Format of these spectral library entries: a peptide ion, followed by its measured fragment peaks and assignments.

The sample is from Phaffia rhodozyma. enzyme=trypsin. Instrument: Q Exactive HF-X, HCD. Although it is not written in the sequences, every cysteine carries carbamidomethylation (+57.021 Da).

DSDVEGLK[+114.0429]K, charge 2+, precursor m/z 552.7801
    110.0715 : 87
    127.0502 : 58
    127.0866 : 80
    129.1023 : 999 [y1-H2O]
    130.0499 : 61
    141.1021 : 104
    147.1128 : 105 [y1]
    155.0813 : 58
    157.0972 : 69
    169.0972 : 98
    172.0716 : 56
    175.0713 : 181 [a2]
    175.1188 : 71
    185.0556 : 132 [b2-H2O]
    186.1236 : 98
    187.1075 : 120
    203.0661 : 129 [b2]
    204.1342 : 57
    208.1081 : 60
    226.1185 : 308
    239.0947 : 53
    265.1298 : 82
    283.1400 : 114
    283.1761 : 112
    300.0823 : 373 [b3-H2O]
    318.0929 : 493 [b3]
    382.7057 : 161
    389.1670 : 99 [a4]
    389.2502 : 186 [y2]
    390.2089 : 324
    412.2185 : 95
    413.2504 : 61 [int. GLK[+114.0429]]
    417.1602 : 77 [b4]
    425.2119 : 54
    431.1958 : 90
    466.2403 : 72
    502.3344 : 80 [y3]
    503.2935 : 500
    524.2788 : 53
    527.2447 : 102
    559.3560 : 373 [y4]
    602.2990 : 68
    602.3604 : 64
    609.7776 : 69
    630.8106 : 89
    659.3831 : 367
    662.3232 : 103
    664.8129 : 59
    667.3514 : 58
    670.3300 : 92
    670.3882 : 128 [y5-H2O]
    679.3385 : 553
    688.3985 : 463 [y5]
    699.2920 : 98
    724.3242 : 56
    764.4045 : 168
    774.4106 : 67
    787.4667 : 178 [y6]
    821.4261 : 220
    827.3873 : 53
    831.4279 : 290
    902.4894 : 136 [y7]
    946.4597 : 125
    1075.4994 : 95
Confidence: 98%

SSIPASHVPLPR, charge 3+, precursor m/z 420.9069
    110.0714 : 85 [H immonium]
    120.0809 : 54
    129.1022 : 63
    130.0649 : 45
    130.0863 : 46
    141.1021 : 63
    145.0971 : 61
    147.0764 : 47 [a2]
    147.1126 : 72
    149.0234 : 38
    157.0971 : 140
    169.0970 : 43
    170.0595 : 39
    173.0921 : 46
    175.0712 : 52 [b2]
    175.1187 : 68 [y1]
    183.1126 : 138
    185.0919 : 42
    199.1805 : 81
    200.1388 : 72
    210.0254 : 30
    211.1076 : 107
    225.0982 : 50
    228.1342 : 198
    232.1403 : 67
    237.1344 : 32
    251.1500 : 30
    255.1448 : 41 [y2-NH3]
    256.1439 : 75
    270.1444 : 57 [b3-H2O]
    272.1719 : 38 [y2]
    284.1389 : 113
    307.6736 : 677
    308.1843 : 77
    326.6622 : 35
    329.2429 : 31
    331.2085 : 220
    347.6682 : 92
    364.2349 : 30
    365.2185 : 43
    377.2468 : 61
    393.1872 : 94 [int. PASH]
    403.2361 : 35 [y7(2+)]
    406.1707 : 78
    412.1750 : 39
    412.6678 : 33
    438.7552 : 39 [y8(2+)]
    464.2607 : 35
    478.2680 : 30
    482.3081 : 428 [y4]
    487.2821 : 202 [y9(2+)]
    492.2559 : 80 [int. PASHV]
    517.2877 : 225
    535.2864 : 31
    581.3765 : 97 [y5]
    597.3102 : 30
    614.3403 : 999
    615.3607 : 87
    634.3538 : 38
    656.4337 : 179
    718.4343 : 37 [y6]
    728.3818 : 83
    805.4672 : 62 [y7]
    876.5044 : 35 [y8]
Confidence: 99%

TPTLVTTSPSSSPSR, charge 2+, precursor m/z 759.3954
    136.0758 : 132
    141.0658 : 89
    147.1128 : 91
    167.0554 : 85
    171.1130 : 84 [a2]
    175.1188 : 97 [y1]
    186.0870 : 120
    199.1077 : 179 [b2]
    215.1390 : 86
    239.0949 : 99
    248.1603 : 109
    249.1594 : 101
    282.1442 : 119 [b3-H2O]
    286.1031 : 316
    299.0616 : 309
    300.1550 : 133 [b3]
    335.1920 : 83
    355.0695 : 87
    359.0279 : 129
    371.1913 : 81
    384.0800 : 98
    385.2445 : 77 [a4]
    395.2275 : 149 [b4-H2O]
    399.1871 : 164
    413.2388 : 196 [b4]
    414.2348 : 99
    415.0360 : 97
    432.2449 : 999
    439.2662 : 115
    484.3134 : 91 [a5]
    494.2969 : 105 [b5-H2O]
    503.2830 : 236
    512.3076 : 183 [b5]
    553.3200 : 129
    568.3080 : 109
    591.2900 : 95
    601.3146 : 94
    609.8270 : 789
    641.3233 : 96
    653.8348 : 146
    666.3450 : 175
    702.8243 : 83
    710.8557 : 389
    717.3527 : 297 [y7]
    780.3882 : 488
    787.4139 : 88
    804.3841 : 250 [y8]
    905.4313 : 238 [y9]
    916.3999 : 83
    944.4069 : 92
    944.9082 : 159
    972.9198 : 175
    973.4182 : 395
    989.4670 : 117
    1006.4799 : 760 [y10]
    1016.4364 : 85
    1016.9362 : 209
    1022.5270 : 372
    1045.4435 : 210
    1055.5225 : 91
    1105.5483 : 426 [y11]
    1135.6072 : 110
    1218.6331 : 118 [y12]
    1319.6748 : 98 [y13]
Confidence: 99%